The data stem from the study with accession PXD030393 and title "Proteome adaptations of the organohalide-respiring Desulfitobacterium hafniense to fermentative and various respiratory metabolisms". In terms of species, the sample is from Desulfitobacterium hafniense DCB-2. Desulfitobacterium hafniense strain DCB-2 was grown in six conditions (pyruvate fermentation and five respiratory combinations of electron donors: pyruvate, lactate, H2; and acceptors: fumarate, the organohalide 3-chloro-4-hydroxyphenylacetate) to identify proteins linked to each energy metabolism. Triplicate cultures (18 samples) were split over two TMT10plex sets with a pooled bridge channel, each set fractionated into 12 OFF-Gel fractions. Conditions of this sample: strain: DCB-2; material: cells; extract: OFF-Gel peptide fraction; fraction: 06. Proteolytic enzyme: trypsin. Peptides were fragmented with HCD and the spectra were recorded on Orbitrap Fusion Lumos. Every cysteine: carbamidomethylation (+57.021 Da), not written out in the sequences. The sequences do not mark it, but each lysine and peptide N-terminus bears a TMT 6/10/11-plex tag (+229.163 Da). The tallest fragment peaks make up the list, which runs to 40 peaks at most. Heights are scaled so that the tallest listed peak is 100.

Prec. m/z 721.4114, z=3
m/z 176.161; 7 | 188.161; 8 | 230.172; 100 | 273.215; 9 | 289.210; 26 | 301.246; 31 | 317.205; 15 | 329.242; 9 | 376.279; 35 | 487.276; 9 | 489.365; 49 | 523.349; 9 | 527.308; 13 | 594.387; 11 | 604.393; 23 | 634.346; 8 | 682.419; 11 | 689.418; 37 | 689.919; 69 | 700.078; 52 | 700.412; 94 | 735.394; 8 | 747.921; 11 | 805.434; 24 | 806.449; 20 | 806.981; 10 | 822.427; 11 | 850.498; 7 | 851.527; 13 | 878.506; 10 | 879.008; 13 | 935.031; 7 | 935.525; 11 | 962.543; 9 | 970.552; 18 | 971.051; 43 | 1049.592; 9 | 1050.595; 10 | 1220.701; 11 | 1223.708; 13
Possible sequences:
  SM(+15.99)SFTSIKSDDIK [99%]
Theoretical neutral mass: 2161.1909 Da | Intensity explained: 52% | Backbone bonds with an ion: 6 of 12 | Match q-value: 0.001 | Protein match: Putative cell wall binding repeat 2-containing protein (Dhaf_4483, B8FWI6) | Location: 873-885 | Precursor neutral mass: 2161.212 Da
Fragment annotation:
cleaved tag 230.172
a(1) 289.210
b(1) 317.205
y(1) 376.279
b(3)-CH4SO 487.276
y(2) 489.365
y(3) 604.393
b(4)-CH4SO 634.346
y(8)++ 682.419
prec-CH4SO+++ 700.078
prec-CH4SO+++ isotope 700.412
b(5)-CH4SO 735.394
y(5) 806.449
b(6)-CH4SO 822.427